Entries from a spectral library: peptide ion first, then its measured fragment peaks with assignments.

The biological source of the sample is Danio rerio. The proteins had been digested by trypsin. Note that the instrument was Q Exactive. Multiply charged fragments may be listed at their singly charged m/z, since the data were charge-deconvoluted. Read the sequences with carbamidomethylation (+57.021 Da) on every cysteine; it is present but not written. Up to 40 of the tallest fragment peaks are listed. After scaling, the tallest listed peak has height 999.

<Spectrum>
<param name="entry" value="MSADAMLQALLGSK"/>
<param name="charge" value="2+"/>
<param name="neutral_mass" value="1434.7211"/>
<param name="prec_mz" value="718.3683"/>
<mz>104.0532 120.0811 129.1022 136.0754 146.0634 147.1129 159.0764 187.0722 191.0848 201.0692 203.0841 219.0797 234.1444 242.1496 258.1082 272.1061 274.1028 290.1165 291.1662 313.1873 318.1112 327.1294 345.1402 387.1324 400.1819 404.2494 405.1435 458.1685 476.1807 517.3329 588.3701 699.4042 716.4284 829.5137 960.5540 1031.5908 1146.6180 1217.6584 1218.6459 1304.6863</mz>
<intensity>756 195 122 113 300 183 195 129 548 403 95 467 128 76 170 476 346 89 555 131 113 153 260 84 126 468 252 199 172 285 442 207 566 999 727 402 512 254 118 300</intensity>
<ion>"imm. M" "" "y1-H2O" "" "" "y1" "internal SA" "internal AD" "a2" "b2-H2O" "internal AM" "b2" "y2" "internal LQ" "internal ADA" "b3-H2O" "internal SAD" "b3" "y3" "internal LQA" "internal DAM" "" "internal SADA" "b4-H2O" "" "y4" "b4" "b5-H2O" "b5" "y5" "y6" "y7-NH3" "y7" "y8" "y9" "y10" "y11" "y12" "" "y13"</ion>
</Spectrum>
How sure: high, 99%